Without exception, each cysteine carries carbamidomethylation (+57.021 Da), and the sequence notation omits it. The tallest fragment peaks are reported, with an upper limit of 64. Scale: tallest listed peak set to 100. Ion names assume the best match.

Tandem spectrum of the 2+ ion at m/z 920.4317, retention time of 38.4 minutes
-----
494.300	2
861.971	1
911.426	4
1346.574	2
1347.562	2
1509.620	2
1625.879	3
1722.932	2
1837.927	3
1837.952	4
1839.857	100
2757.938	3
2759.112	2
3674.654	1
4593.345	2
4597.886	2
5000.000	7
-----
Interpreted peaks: y4 494.300 | b12 1346.574 | b13 1509.620 | prec-H2O(2+) 911.426 | prec 1839.857
Candidate: EMNREDANASLDYIAK, possible
Neutral mass: 1838.849 Da

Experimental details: The sample material stems from Adineta vaga. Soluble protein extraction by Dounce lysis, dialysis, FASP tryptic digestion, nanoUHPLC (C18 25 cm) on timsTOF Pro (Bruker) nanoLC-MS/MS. Recorded for this sample: material: whole animal soluble protein extract. Protease: trypsin. The instrument in this experiment was timsTOF Pro.